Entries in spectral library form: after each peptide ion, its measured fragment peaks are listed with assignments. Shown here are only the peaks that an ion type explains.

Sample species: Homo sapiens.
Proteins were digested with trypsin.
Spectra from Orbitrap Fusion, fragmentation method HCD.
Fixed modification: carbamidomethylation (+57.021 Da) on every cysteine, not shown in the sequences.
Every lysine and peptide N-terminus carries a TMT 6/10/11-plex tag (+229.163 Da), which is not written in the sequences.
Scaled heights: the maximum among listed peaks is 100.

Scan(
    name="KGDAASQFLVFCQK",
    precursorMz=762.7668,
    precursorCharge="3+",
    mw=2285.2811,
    mz_array=[120.080, 216.098, 230.169, 261.161, 332.684, 360.224, 376.274, 380.241, 415.759, 451.277, 485.791, 487.309, 494.794, 504.333, 549.818, 558.823, 623.844, 632.357, 647.340, 664.362, 688.900, 738.430, 759.476, 811.432, 830.511, 901.555, 910.500, 988.577, 1023.585, 1088.638, 1116.635, 1170.649, 1263.707, 1376.789],
    intensity_array=[28, 4, 44, 4, 5, 8, 30, 42, 8, 16, 7, 7, 26, 25, 24, 100, 4, 71, 4, 40, 27, 5, 10, 62, 4, 7, 32, 9, 15, 6, 12, 6, 8, 5],
    annotation=["imm(F)", "SQ internal", "cleaved tag", "FL internal", "y3++", "FLV internal", "y1", "b3++", "b4++", "b5++", "b6-H2O++", "y2-NH3", "b6++", "y2", "b7-H2O++", "b7++", "b8-NH3++", "b8++", "y3-NH3", "y3", "b9++", "b10++", "b3", "y4", "b4", "b5", "y5", "b6", "y6", "a7", "b7", "y7", "b8", "b9"]
)
Certainty: confident